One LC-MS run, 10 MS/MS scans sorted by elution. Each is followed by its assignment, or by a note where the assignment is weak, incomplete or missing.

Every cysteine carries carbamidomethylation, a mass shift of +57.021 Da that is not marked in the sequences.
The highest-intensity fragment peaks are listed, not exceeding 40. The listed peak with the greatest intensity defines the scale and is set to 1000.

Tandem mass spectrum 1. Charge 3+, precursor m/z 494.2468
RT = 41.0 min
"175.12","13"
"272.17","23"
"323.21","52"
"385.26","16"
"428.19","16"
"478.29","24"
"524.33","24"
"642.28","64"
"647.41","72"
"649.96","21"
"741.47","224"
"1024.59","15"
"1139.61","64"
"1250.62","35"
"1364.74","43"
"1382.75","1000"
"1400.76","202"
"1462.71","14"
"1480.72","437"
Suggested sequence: SRDS(+79.97)VDSLRIPR (favoured) or S(+79.97)RDSVDSLRIPR (outside chance)
Peak assignments (best match): 175.12 (y1); 272.17 (y2); 385.26 (y3); 428.19 (b4-H3PO4); 478.29 (y8(2+)); 524.33 (y4-NH3); 642.28 (b6-H3PO4); 741.47 (y6); 1024.59 (y9-H3PO4); 1139.61 (y10-H3PO4); 1480.72 (parent)

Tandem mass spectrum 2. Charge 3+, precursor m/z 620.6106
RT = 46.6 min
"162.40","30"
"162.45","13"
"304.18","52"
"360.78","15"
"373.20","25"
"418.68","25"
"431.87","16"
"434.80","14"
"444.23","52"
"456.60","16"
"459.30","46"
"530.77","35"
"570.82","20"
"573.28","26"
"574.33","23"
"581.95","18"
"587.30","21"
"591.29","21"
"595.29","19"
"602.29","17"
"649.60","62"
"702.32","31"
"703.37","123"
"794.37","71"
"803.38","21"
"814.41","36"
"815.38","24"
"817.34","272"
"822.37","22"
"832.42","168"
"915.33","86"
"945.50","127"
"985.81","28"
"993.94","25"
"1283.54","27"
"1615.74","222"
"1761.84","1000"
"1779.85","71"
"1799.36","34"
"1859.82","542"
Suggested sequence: RFS(+79.97)AEEDLEEDRGVK (secure)
Calculated mass: 1858.8098 Da
Error: +0.1 ppm
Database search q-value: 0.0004
Peak assignments: 304.18 (b2); 373.20 (b3-H3PO4); 444.23 (b4-H3PO4); 459.30 (y4); 530.77 (y9(2+)); 573.28 (b5-H3PO4); 574.33 (y5); 595.29 (y10(2+)); 702.32 (b6-H3PO4); 703.37 (y6); 803.38 (y14-H3PO4(2+)); 814.41 (y7-H2O); 815.38 (y7-NH3); 817.34 (b7-H3PO4); 832.42 (y7); 915.33 (b7); 945.50 (y8); 1615.74 (b14-H3PO4); 1859.82 (parent)

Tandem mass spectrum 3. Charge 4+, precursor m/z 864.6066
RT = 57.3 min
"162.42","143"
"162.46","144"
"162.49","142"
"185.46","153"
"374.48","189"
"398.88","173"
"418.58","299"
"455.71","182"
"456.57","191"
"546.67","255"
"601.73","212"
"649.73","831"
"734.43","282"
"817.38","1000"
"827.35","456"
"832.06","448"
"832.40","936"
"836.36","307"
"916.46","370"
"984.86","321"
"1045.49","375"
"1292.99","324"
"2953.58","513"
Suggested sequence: QQEQQRELEEEDENS(+79.97)DDEVEVDSHTMVK (uncertain)
Peak assignments: 455.71 (b7-NH3(2+)); 817.38 (y7); 827.35 (b13-H2O(2+)); 836.36 (b13(2+)); 916.46 (y8); 1045.49 (y9)

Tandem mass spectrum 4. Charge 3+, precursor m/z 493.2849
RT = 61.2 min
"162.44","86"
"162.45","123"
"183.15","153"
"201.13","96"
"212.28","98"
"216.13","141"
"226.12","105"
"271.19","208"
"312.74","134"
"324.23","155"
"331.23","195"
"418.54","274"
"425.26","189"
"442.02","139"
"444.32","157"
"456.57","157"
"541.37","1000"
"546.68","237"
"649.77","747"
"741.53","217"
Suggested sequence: SKVKS(+79.97)VDLPILAK (favoured) or S(+79.97)KVKSVDLPILAK (outside chance)
Peak assignments (best match): 201.13 (y2-NH3); 216.13 (b2); 271.19 (y5(2+)); 324.23 (LPI internal); 331.23 (y3); 444.32 (y4); 541.37 (y5)

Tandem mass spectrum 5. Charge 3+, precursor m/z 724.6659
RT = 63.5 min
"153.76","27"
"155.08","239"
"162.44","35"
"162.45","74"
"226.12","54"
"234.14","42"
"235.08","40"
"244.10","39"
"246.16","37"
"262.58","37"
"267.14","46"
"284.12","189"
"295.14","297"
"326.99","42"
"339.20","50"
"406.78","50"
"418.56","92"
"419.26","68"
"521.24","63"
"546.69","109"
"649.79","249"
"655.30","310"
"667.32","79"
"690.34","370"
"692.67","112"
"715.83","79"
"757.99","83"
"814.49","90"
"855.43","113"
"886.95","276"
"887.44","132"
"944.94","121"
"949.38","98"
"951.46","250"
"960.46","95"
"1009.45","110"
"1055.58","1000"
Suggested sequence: GPEGFTTHLETTLSS(+79.97)DGKSK (favoured) or GPEGFTTHLETTLS(+79.97)SDGKSK (outside chance)
Peak assignments (best match): 155.08 (b2); 234.14 (y2); 284.12 (b3); 419.26 (y4); 690.34 (y7-H3PO4); 944.94 (y17(2+)); 960.46 (y18-H3PO4(2+)); 1009.45 (y18(2+))

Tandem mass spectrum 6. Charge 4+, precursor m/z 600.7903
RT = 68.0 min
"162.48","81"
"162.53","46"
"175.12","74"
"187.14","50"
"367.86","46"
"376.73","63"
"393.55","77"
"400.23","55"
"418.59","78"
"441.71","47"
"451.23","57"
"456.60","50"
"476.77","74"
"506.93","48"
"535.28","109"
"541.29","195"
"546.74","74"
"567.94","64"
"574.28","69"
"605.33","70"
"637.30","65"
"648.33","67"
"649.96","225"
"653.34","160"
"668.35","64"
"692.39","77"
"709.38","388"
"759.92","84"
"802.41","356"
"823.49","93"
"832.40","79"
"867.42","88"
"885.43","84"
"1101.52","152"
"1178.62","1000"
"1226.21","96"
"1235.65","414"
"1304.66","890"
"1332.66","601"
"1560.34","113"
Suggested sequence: NLHQSGFTLS(+79.97)GPEEAPVRPAGR (secure)
Calculated mass: 2399.1383 Da
Error: -2.6 ppm
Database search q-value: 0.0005
Peak assignments: 175.12 (y1); 376.73 (y7(2+)); 393.55 (y11(3+)); 400.23 (y4); 476.77 (y9(2+)); 541.29 (y10(2+)); 637.30 (b6); 709.38 (y14-H3PO4(2+)); 759.92 (y15-H3PO4(2+)); 823.49 (y8); 867.42 (b8-H2O); 885.43 (b8); 1178.62 (y11); 1235.65 (y12); 1304.66 (y13-H3PO4)

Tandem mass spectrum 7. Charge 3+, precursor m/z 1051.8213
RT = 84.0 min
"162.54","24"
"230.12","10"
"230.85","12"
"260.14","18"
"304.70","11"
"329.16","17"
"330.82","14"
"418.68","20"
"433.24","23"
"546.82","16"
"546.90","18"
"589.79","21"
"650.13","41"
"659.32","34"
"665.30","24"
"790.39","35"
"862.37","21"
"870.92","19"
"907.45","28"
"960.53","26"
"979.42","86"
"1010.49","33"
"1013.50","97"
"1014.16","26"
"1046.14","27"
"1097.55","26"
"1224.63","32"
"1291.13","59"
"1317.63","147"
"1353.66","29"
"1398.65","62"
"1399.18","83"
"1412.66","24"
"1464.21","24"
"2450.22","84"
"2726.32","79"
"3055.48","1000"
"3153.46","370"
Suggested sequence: KMS(+79.97)FEGAEGRPAPPTSLPLQGQEGMSSQR (favoured) or KMSFEGAEGRPAPPTS(+79.97)LPLQGQEGMSSQR (outside chance)
Peak assignments (best match): 230.12 (y4-H2O(2+)); 260.14 (b2); 329.16 (b3-H3PO4); 659.32 (y12(2+)); 665.30 (y6); 862.37 (b16(2+)); 979.42 (y9); 1046.14 (parent-NH3(3+)); 1097.55 (y21(2+)); 1317.63 (y12); 1398.65 (y27-H3PO4(2+)); 1464.21 (y28-H3PO4(2+))

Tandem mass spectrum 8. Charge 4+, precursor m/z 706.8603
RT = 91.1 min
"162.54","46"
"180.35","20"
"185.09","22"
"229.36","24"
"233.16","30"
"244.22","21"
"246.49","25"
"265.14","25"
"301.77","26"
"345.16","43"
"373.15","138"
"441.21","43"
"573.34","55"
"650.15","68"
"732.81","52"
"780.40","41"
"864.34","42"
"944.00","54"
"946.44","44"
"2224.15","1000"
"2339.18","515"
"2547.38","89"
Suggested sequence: (-17.03)-QNFIDPLQNMHDKDLKEIQHHLK (uncertain)
Peak assignments: 345.16 (a3); 373.15 (b3); 573.34 (y9(2+)); 780.40 (y19(3+)); 2224.15 (y18); 2339.18 (y19)

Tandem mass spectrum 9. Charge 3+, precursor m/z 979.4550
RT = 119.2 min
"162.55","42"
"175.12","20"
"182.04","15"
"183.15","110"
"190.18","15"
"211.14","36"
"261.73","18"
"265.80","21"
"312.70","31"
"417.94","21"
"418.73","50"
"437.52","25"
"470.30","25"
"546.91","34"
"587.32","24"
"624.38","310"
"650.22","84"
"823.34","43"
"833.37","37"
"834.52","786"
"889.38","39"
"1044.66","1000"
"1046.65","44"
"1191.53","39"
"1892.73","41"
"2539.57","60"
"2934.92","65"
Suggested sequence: GGVSSDQGAKDGYES(+79.97)DGAMPLPLPGPVVR (outside chance) or GGVS(+79.97)SDQGAKDGYESDGAMPLPLPGPVVR (outside chance) or GGVSS(+79.97)DQGAKDGYESDGAMPLPLPGPVVR (outside chance) or GGVSSDQGAKDGY(+79.97)ESDGAMPLPLPGPVVR (outside chance)
Peak assignments (best match): 175.12 (y1); 183.15 (PL-CO internal); 211.14 (PL internal); 312.70 (y6(2+)); 470.30 (y4); 624.38 (y6); 834.52 (y8); 1044.66 (y10); 1892.73 (b19)

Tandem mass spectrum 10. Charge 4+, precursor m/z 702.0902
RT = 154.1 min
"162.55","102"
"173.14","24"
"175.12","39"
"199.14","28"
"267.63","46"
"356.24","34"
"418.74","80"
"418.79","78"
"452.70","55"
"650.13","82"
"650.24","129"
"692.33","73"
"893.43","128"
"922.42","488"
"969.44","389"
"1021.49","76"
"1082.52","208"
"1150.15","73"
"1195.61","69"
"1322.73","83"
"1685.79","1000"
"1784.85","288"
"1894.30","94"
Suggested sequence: DGKDYITEVVGSSMQLIGDHQLEDR (probable)
Calculated mass: 2804.3287 Da
Error: +1.1 ppm
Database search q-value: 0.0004
Peak assignments: 175.12 (y1); 199.14 (VV internal); 452.70 (b8-H2O(2+)); 692.33 (b6); 922.42 (b8); 969.44 (y8); 1021.49 (b9); 1082.52 (y9); 1195.61 (y10); 1685.79 (y15); 1784.85 (y16)

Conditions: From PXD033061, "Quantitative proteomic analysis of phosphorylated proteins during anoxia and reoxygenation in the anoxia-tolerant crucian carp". The sample was obtained from Carassius carassius. Recorded for this sample: material: brain; extract: phosphopeptides (TiO2 enrichment). The enzyme used for digestion was trypsin. Run on Q Exactive.